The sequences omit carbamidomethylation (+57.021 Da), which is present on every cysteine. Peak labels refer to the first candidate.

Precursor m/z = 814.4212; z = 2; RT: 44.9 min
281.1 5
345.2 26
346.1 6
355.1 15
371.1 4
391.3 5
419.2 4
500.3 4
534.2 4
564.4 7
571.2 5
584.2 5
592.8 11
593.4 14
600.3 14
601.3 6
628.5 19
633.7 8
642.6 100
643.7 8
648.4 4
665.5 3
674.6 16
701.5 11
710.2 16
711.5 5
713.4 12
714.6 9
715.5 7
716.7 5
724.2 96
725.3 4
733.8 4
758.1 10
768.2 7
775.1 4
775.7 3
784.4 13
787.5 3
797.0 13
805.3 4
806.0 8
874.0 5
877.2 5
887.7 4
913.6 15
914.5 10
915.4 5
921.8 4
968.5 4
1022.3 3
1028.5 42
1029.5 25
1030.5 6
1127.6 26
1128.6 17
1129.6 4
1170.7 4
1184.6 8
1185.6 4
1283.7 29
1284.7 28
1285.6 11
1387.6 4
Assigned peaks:
* 345.2 = y2
* 600.3 = y5
* 713.4 = b6
* 784.4 = b7
* 913.6 = b8
* 1028.5 = b9
* 1127.6 = b10
* 1184.6 = b11
* 592.8 = b11^2
* 1283.7 = b12
* 642.6 = b12^2
* 724.2 = b13^2
* 601.3 = y5 13C
* 914.5 = b8 13C
* 1029.5 = b9 13C
* 1128.6 = b10 13C
* 1185.6 = b11 13C
* 1284.7 = b12 13C
Peptide candidates:
  KISRVEAEDVGVYY | likely
  EISRVKAEDVGVYY | unlikely

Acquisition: The sample is from Homo sapiens. Immunoprecipitation with anti-THP+EHP antibody; urea denaturation, TCEP reduction, chloroacetamide alkylation, PNGase F deglycosylation, trypsin/LysC or chymotrypsin digestion, C18 cleanup; Orbitrap Fusion Lumos (CID or EThcD) or Exploris 480 with FAIMS. Conditions of this sample: method: Orbitrap Fusion Lumos, chymotrypsin digest, CID. The digest was prepared with chymotrypsin. Ion dissociation was performed by CID. Fragments were measured at unit resolution, so match them within 0.5 m/z.